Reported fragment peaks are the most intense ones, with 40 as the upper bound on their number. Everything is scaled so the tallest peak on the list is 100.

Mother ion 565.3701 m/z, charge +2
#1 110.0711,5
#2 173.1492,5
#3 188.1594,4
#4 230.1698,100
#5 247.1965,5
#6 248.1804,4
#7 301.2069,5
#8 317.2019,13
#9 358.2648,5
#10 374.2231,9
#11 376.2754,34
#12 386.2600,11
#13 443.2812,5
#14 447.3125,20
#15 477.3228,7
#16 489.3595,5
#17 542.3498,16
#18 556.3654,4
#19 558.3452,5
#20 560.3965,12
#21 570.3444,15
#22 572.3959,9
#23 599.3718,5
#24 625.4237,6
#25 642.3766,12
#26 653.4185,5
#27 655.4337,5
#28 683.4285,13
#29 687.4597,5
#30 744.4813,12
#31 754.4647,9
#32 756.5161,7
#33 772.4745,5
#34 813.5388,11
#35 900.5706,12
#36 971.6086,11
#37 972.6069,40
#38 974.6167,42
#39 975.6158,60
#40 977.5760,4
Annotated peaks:
376.2754 → y1 +K(tmt)
447.3125 → y2 +A
560.3965 → y3 +I
756.5161 → y5 +PV
813.5388 → y6 +G
317.2019 → b1 +(tmt)-S
374.2231 → b2 +G
570.3444 → b4 +PV
683.4285 → b5 +I
754.4647 → b6 +A
358.2648 → y1-H2O
443.2812 → a3
542.3498 → a4
655.4337 → a5
556.3654 → precursor-H2O^2
230.1698 → cleaved tag
Likeliest peptide: (tmt)-SGPVIAK(tmt)
Conf.: 99%
Mods: a TMT 6/10/11-plex tag on the N-terminus and a TMT 6/10/11-plex tag on K7
Formula: C46[13C]8H94N10[15N]2O13
Calculated monoisotopic mass: 1128.7272 Da
Cleavages seen: 5 of 6
Observed mass: 1128.726 Da
Order not shown by the fragments: P3-V4

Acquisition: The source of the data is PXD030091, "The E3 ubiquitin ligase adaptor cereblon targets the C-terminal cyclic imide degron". Species in the dataset: Homo sapiens and Bos taurus. Recorded for this sample: strain: MM.1S; material: cells. The proteins were cleaved with trypsin. How were the spectra acquired? On Orbitrap Fusion Lumos, using HCD.